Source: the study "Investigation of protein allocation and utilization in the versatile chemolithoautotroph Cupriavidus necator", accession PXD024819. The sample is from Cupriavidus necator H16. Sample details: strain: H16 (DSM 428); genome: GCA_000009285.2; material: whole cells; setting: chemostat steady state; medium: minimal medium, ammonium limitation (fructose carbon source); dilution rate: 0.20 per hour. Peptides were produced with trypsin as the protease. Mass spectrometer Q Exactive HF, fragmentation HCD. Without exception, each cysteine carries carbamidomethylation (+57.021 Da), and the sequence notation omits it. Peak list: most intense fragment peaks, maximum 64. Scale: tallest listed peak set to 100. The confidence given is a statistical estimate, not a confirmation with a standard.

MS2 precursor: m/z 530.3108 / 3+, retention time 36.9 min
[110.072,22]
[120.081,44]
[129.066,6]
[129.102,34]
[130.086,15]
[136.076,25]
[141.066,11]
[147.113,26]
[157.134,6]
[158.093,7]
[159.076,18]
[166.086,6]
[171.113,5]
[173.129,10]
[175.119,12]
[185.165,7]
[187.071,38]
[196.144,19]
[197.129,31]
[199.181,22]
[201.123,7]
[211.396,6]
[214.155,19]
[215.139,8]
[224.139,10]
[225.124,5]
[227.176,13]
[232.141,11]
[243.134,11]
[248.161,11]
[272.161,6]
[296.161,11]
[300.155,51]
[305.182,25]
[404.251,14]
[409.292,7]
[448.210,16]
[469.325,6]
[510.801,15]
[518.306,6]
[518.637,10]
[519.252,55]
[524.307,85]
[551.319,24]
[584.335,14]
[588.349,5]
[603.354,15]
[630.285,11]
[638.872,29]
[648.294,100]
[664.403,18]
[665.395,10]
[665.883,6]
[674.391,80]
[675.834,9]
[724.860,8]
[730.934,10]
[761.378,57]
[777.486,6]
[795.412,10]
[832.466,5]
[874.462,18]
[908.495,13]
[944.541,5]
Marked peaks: 120.08 (imm F) | 129.10 (y1-H2O) | 130.09 (y1-NH3) | 141.07 (int(GT-H2O)) | 147.11 (y1) | 159.08 (int(GT)) | 197.13 (int(TI-H2O)) | 199.18 (int(IL-CO)) | 214.16 (a2) | 215.14 (int(TI)) | 224.14 (b2-H2O) | 225.12 (b2-NH3) | 227.18 (int(IL)) | 248.16 (y2) | 272.16 (int(GTI)) | 296.16 (b3-NH3) | 305.18 (y3) | 404.25 (y4) | 510.80 (b10-H2O++) | 524.31 (parent-H2O+++) | 551.32 (y5) | 584.34 (b11-H2O++) | 603.35 (y11++) | 638.87 (y12++) | 664.40 (y6) | 665.88 (y13-NH3++) | 674.39 (y13++) | 730.93 (y14++) | 777.49 (y7) | 795.41 (b8-NH3) | 908.50 (b9-NH3)
Leading candidate: QLAANRGTILFVGTK
Assignment confidence: 99%
Other contenders: n/a
PTMs: none; Molecular formula: C71H121N21O20; Matched intensity: 53%; Bond coverage: 11 of 14; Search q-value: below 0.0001; Protein's organism: Cupriavidus necator